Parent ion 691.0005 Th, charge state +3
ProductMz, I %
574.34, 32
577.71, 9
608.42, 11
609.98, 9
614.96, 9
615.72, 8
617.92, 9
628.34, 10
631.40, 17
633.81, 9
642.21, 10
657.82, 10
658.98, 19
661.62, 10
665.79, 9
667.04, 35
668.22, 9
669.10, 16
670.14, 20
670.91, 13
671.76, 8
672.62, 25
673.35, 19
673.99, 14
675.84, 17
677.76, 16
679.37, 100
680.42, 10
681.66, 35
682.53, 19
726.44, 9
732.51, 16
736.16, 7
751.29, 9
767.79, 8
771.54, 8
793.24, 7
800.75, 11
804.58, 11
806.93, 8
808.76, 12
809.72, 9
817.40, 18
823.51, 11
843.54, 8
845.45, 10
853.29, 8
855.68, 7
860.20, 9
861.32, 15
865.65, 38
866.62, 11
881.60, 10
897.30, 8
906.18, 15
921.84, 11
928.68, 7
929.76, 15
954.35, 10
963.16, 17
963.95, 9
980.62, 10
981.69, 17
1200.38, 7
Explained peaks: 608.42: y5 | 673.35: y12^2 | 865.65: y16^2 | 929.76: y17^2 +Q | 726.44: b7 | 631.40: b12^2 | 667.04: b13^2 +A | 732.51: b14^2 +M | 906.18: b17^2 +EM(ox)A | 963.16: b18^2 +N | 793.24: y7-NH3
ID: VNQIGTLSETFAAMEM(ox)ANK
Chance of being right: 0.65
Alternative assignments: VNQIGTLSETFAAM(ox)EMANK - 0.20
Neutral mass: 2069.980 Da

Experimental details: Species in the dataset: Bathymodiolus thermophilus and Bathymodiolus azoricus. Sample details: material: gill tissue. Digest: trypsin. Expect fragment mass errors of up to 0.5 m/z.